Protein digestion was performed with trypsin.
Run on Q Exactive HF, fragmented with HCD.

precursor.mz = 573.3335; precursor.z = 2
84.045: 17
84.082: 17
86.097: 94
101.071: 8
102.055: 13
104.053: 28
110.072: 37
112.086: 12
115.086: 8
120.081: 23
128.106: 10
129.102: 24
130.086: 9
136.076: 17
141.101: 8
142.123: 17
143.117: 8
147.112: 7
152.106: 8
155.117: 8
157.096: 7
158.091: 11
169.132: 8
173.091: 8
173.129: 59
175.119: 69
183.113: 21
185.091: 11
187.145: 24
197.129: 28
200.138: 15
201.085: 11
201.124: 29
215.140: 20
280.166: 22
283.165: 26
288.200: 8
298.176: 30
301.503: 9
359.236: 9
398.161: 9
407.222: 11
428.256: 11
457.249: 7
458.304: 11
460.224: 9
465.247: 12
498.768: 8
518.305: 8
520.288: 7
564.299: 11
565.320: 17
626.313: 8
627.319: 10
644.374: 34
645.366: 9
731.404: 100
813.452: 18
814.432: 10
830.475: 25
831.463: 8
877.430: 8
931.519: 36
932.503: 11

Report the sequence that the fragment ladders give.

Precursor at m/z 573.3335 and 2+, hence neutral mass 1144.652 Da.

y ladder as read from the C-terminus, with water plus a proton (19.018) as the base:
y1 175.119: +156.101 = R
y2 288.200: +113.081 = L/I
y3 359.236: +71.036 = A
y4 458.304: +99.068 = V
y? 644.374: +186.070 = a gap, perhaps W, or A + D, or E + G
y? 731.404: +87.030 = S
y? 830.475: +99.071 = V
y? 931.519: +101.044 = T
End of the y ladder to MH+: 214.14 = a gap, perhaps L/I + T

These steps get as far as [214.14 Da]TVS[186.070 Da]VALR, leaving the gaps open. Read L as L or I.

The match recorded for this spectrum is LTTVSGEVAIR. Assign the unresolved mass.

The gap of 214.14 is LT, calculated 214.132.
The gap of 186.070 is GE, calculated 186.064.
Its calculated mass is 1144.645 Da, and the precursor gives 1144.652.

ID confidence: firm
What each peak is: 175.119 = y1 +R; 288.200 = y2 +I; 359.236 = y3 +A; 458.304 = y4 +V; 644.374 = y6 +GE; 731.404 = y7 +S; 830.475 = y8 +V; 931.519 = y9 +T; 215.140 = b2 +LT; 158.091 = y1-NH3; 813.452 = y8-NH3; 407.222 = y8-NH3++; 197.129 = b2-H2O; 298.176 = b3-H2O; 187.145 = a2; 173.129 = int(TV-CO); 183.113 = int(TV-H2O); 201.124 = int(TV); 84.045 = immonium E-H2O; 86.097 = immonium L/I; 102.055 = immonium E; 112.086 = immonium R-NH3